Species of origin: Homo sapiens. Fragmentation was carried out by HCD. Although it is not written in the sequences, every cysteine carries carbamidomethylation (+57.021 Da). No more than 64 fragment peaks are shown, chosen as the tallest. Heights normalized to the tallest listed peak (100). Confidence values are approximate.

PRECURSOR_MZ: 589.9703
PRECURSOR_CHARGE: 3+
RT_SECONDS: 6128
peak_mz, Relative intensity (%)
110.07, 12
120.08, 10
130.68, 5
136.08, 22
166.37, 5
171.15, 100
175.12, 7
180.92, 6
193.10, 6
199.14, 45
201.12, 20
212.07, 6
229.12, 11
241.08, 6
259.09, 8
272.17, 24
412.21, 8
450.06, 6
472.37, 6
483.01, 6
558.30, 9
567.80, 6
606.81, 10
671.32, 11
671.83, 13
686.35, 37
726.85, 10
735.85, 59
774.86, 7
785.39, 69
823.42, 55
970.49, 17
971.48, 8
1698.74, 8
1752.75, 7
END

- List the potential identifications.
  VVVEEELFHQQGTPR
Confidence: 90%
Close rivals: -

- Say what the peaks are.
  110.07 immonium H; 120.08 immonium F; 171.15 a2; 175.12 y1; 199.14 b2; 201.12 int(VE-28); 229.12 int(VE); 241.08 int(EE-18); 259.09 int(EE); 272.17 y2; 412.21 y7^2; 558.30 y5; 606.81 y10^2; 671.32 y11^2; 671.83 y11^2 iso1; 686.35 y6; 726.85 y12-18^2; 735.85 y12^2; 785.39 y13^2; 823.42 y7; 970.49 y8

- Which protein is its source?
  Lamin-B1 (LMNB1, P20700), residues 563 to 577.